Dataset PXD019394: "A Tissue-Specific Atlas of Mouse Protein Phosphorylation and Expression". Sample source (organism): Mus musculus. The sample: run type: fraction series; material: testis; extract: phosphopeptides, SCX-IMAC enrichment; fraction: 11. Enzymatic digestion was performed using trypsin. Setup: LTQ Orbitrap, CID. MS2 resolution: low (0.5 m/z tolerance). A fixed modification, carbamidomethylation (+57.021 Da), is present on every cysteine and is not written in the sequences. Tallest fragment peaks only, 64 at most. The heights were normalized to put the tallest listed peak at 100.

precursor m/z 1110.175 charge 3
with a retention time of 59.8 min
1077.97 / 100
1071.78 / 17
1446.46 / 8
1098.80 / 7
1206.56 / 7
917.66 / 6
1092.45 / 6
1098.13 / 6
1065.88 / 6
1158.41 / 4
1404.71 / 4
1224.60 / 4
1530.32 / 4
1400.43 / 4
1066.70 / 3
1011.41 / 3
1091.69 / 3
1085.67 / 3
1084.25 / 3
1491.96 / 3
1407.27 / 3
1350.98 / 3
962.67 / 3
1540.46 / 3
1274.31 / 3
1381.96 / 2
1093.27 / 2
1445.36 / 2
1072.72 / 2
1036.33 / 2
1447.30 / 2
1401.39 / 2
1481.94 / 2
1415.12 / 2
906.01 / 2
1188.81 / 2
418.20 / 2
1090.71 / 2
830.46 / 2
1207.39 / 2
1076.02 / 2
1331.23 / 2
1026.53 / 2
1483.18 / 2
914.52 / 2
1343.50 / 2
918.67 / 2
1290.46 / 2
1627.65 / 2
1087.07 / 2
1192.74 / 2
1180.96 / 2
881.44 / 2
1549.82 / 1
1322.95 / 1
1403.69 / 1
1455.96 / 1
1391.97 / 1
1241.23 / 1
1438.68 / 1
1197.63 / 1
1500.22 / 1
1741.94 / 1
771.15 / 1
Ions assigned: 917.66 -> y7, 1224.60 -> y22++, 1274.31 -> y23++, 1446.46 -> y27++, 1206.56 -> b23++, 962.67 -> y16-H2O++, 1350.98 -> b26-H3PO4++, 1407.27 -> b27-H3PO4++, 1077.97 -> prec-H3PO4+++, 918.67 -> y7 M+1
First choice: RNS[Phospho]GSSLVSSSSASSNLSHLEEDSWILWGR (confidence 35%); or RNSGS[Phospho]SLVSSSSASSNLSHLEEDSWILWGR (confidence 30%); or RNSGSS[Phospho]LVSSSSASSNLSHLEEDSWILWGR (confidence 25%)
Positional isomers that this scan does not fully resolve.
Protein: Ecotropic viral integration site 5 protein (Evi5, P97366)
Position in protein: 111-140
Organism: Mus musculus